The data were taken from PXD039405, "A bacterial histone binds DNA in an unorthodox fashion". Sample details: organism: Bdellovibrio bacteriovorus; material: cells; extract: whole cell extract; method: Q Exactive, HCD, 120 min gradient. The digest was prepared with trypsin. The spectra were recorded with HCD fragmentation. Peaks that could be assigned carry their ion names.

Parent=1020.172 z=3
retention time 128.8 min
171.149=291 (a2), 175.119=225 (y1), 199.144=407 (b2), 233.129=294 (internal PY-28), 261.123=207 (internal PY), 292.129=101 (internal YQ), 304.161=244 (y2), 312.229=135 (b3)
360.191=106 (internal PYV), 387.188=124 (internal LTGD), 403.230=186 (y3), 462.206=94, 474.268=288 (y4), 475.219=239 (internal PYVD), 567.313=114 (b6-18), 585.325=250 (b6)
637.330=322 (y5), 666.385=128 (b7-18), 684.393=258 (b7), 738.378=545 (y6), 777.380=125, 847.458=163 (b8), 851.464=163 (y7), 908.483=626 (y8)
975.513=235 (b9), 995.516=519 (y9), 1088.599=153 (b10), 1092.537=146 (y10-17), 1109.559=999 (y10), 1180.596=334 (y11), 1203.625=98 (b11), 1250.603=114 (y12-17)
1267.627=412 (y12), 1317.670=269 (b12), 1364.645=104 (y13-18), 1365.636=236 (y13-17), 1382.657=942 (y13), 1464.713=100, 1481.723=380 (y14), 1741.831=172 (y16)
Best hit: VVLTGDVYQIDNPYVDSANSGLTYAVER [0.99]
Modifications: none
Formula: C135H208N34O47
Calculated mass: 3057.4931 Da
Intensity explained: 97%
Cleavages seen: 23 of 27
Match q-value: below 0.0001
Precursor neutral mass: 3057.494 Da